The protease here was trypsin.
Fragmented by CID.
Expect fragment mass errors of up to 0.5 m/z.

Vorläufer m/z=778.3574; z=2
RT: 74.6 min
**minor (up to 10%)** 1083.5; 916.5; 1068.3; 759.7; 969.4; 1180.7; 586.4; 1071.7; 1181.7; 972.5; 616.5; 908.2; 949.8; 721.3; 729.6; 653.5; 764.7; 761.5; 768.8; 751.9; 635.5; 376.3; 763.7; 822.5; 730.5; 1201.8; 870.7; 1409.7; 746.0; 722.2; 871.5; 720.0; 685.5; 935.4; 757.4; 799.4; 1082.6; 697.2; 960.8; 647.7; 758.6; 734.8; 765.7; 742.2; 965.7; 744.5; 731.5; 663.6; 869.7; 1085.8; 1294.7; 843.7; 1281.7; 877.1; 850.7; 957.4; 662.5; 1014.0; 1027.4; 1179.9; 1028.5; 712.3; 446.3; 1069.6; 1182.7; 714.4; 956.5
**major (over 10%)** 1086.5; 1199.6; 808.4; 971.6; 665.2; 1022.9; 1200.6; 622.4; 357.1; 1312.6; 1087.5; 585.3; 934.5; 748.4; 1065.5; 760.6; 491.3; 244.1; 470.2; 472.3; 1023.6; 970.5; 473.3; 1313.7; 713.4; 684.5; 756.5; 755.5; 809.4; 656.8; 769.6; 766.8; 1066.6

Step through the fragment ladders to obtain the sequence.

The precursor ion (m/z 778.3574, charge 2+) has a neutral mass of 1554.700 Da.

Reading from the C-terminal end, the y series starts at water plus a proton (19.018):
y(n) 376.3: +357.3 = an unresolved gap
y(n) 491.3: +115.0 = D
y(n) 622.4: +131.1 = M
y(n) 808.4: +186.0 = W
y(n) 971.6: +163.2 = Y
y(n) 1086.5: +114.9 = D
y(n) 1199.6: +113.1 = L/I
y(n) 1312.6: +113.0 = L/I
MH+ exceeds the last y ion by 243.1, corresponding to a gap that may be D + K/Q, or E + N, or G + W, or R + S (this step gives no order)

b ladder, starting at 1.007 for a proton, read from the N-terminus:
b2 244.1: +243.1 = a gap that may be D + K/Q, or E + N, or G + W, or R + S (this step gives no order)
b3 357.1: +113.0 = L/I
b4 470.2: +113.1 = L/I
b5 585.3: +115.1 = D
b6 748.4: +163.1 = Y
b7 934.5: +186.1 = W
b8 1065.5: +131.0 = M
b9 1180.7: +115.2 = D
b10 1281.7: +101.0 = T
b11 1409.7: +128.0 = K/Q
Going from the last b ion to the whole peptide (MH+ minus water): 128.0 = K/Q

What the steps support is [gap 243.1]LLDYWMDT(K/Q)(K/Q); they leave the rest open. Leu and Ile weigh the same, so both are written L.

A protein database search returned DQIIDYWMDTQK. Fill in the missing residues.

243.1 Da is DQ, whose residues add up to 243.086.
Total: 1554.702 Da calculated, 1554.700 Da from the precursor.

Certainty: 0.99
Labelled peaks:
376.3 y3
491.3 y4
622.4 y5
808.4 y6
971.6 y7
1086.5 y8
1199.6 y9
1312.6 y10
656.8 y10++
244.1 b2
357.1 b3
470.2 b4
585.3 b5
748.4 b6
934.5 b7
1065.5 b8
1180.7 b9
1281.7 b10
1409.7 b11
1294.7 y10-H2O
916.5 b7-H2O
769.6 parent-H2O++
586.4 b5 isotope
809.4 y6 isotope
935.4 b7 isotope
972.5 y7 isotope
1066.6 b8 isotope
1087.5 y8 isotope
1200.6 y9 isotope
1313.7 y10 isotope